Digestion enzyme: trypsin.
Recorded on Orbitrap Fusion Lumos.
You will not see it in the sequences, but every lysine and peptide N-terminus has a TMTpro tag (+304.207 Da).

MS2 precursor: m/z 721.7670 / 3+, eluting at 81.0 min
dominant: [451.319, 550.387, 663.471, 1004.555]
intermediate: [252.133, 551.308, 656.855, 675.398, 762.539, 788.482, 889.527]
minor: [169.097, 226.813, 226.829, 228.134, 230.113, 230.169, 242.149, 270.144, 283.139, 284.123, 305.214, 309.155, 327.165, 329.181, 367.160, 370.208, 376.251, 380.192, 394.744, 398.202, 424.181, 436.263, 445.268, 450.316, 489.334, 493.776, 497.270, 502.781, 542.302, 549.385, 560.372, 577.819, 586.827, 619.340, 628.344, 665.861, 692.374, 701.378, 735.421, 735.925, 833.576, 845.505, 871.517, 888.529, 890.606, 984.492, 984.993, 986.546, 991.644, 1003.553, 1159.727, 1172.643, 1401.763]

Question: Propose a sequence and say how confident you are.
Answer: ALADITDPATGAVIVK
Posterior probability: 0.99

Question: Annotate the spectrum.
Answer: 169.097 [int. PA], 228.134 [int. GAV], 230.113 [int. ATG], 252.133 [int. PAT-H2O], 270.144 [int. PAT], 284.123 [int. DPA], 305.214 [whole tag], 327.165 [int. PATG], 329.181 [int. TGAV], 376.251 [b1], 398.202 [int. PATGA], 451.319 [y1], 489.334 [b2], 497.270 [int. PATGAV], 550.387 [y2], 560.372 [b3], 663.471 [y3], 675.398 [b4], 762.539 [y4], 788.482 [b5], 833.576 [y5], 871.517 [b6-H2O], 889.527 [b6], 986.546 [b7-H2O], 991.644 [y7], 1004.555 [b7], 1159.727 [y9], 1172.643 [b9], 1401.763 [b12]

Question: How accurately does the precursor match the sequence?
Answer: That is an error of -0.7 ppm, since the calculated m/z is 721.7675.